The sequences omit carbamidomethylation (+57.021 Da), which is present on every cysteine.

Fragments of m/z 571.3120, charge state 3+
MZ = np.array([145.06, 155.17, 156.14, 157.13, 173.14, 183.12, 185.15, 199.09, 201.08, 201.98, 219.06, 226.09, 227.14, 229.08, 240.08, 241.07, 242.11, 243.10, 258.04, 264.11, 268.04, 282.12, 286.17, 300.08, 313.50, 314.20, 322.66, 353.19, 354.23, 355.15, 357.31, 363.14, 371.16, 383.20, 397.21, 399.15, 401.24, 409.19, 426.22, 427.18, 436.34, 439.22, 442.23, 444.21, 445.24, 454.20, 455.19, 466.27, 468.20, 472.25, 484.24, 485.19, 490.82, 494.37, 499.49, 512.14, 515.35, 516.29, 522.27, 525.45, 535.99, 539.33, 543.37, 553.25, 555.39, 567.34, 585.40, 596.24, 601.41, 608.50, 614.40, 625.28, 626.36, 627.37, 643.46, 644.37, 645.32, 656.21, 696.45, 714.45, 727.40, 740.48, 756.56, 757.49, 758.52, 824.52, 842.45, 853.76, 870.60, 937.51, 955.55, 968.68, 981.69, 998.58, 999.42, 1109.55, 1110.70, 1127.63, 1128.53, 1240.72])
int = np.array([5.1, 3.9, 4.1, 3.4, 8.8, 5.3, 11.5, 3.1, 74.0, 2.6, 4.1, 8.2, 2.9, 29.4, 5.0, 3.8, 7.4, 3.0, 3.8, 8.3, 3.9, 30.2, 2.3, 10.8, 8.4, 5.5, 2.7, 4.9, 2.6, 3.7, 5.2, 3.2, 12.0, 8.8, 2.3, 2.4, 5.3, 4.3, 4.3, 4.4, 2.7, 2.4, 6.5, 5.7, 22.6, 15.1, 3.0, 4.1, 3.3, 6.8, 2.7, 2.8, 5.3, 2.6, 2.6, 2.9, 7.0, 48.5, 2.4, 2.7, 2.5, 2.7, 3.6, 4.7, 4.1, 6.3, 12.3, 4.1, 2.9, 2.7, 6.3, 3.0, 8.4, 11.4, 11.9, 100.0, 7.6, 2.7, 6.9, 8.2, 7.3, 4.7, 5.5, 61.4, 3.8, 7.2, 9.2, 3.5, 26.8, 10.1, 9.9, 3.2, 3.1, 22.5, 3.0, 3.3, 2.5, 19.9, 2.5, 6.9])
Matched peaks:
- y1 +R[+10.0083], 185.15
- y2 +P, 282.12
- y3 +Y, 445.24
- y4 +A, 516.29
- y5 +Q, 644.37
- y6 +L, 757.49
- y7 +L, 870.60
- y8 +Q, 998.58
- y9 +E, 1127.63
- y10 +L, 1240.72
- b2 +DL, 229.08
- b3 +A, 300.08
- b4 +T, 401.24
- b5 +A, 472.25
- b6 +L, 585.40
- b7 +E, 714.45
- b8 +Q, 842.45
- b9 +L, 955.55
- y2-18, 264.11
- y5-18, 626.36
- y5-17, 627.37
- b4-18, 383.20
- b5-18, 454.20
- b6-18, 567.34
- b9-18, 937.51
- a2, 201.08
- b5-18 M+1, 455.19
- y5 M+1, 645.32
- y6 M+1, 758.52
- y8 M+1, 999.42
- y9 M+1, 1128.53
Sequence: DLATALEQLLQAYPR[+10.0083]
Estimated confidence: 0.99
PTMs: a heavy SILAC label on R15
Precursor error: -2.2 ppm
Protein's organism: Homo sapiens
Neutral mass: 1710.914 Da
Stretches of unproven order: D1-L2

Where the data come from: The analysed material came from Homo sapiens. The enzyme used for digestion was trypsin. Acquisition details: instrument Orbitrap Ascend, fragmentation HCD. The fragment scans are low resolution (about ±0.5 m/z).